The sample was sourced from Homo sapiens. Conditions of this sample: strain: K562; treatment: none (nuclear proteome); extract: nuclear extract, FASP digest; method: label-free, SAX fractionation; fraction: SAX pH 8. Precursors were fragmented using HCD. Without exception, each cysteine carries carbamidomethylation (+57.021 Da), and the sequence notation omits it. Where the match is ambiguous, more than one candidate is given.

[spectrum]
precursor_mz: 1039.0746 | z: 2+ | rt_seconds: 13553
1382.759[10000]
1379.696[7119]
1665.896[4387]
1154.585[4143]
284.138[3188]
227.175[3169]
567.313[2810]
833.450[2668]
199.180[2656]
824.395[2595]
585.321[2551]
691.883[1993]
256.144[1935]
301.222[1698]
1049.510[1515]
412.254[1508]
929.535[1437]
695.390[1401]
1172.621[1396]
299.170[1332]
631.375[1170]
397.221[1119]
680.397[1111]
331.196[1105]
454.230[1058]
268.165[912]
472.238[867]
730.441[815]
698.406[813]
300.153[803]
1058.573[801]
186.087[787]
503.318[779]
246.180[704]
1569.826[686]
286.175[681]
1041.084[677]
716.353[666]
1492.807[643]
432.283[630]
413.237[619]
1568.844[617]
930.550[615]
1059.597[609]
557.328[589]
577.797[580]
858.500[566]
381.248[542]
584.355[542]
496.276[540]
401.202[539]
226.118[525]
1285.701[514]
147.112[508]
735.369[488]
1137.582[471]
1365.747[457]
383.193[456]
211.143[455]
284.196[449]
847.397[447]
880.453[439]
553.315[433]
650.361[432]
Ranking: {"LLGQPWPLNEAQVQASVVK": "firm, 99%"}
PTMs: none
Explained intensity: 57%
Protein: Treacle protein (TCOF1, Q13428)
Location: 1299-1317
Protein's organism: Homo sapiens
Residues whose order the peaks leave open: S16-V17
Peak identities: 147.112 is y1+ +K, 246.180 is y2+ +V, 432.283 is y4+ +SV, 503.318 is y5+ +A, 631.375 is y6+ +Q, 730.441 is y7+ +V, 858.500 is y8+ +Q, 929.535 is y9+ +A, 1058.573 is y10+ +E, 1172.621 is y11+ +N, 1285.701 is y12+ +L, 1382.759 is y13+ +P, 691.883 is y13++, 1568.844 is y14+ +W, 1665.896 is y15+ +P, 833.450 is y15++, 227.175 is b2+ +LL, 284.196 is b3+ +G, 412.254 is b4+ +Q, 695.390 is b6+ +PW, 199.180 is a2+, 186.087 is int GQ, 211.143 is int PL, 226.118 is int QP, 256.144 is int PW-CO, 268.165 is int SVV-H2O, 284.138 is int PW, 286.175 is int SVV, 299.170 is int LGQ, 397.221 is int WPL, 454.230 is int PLNE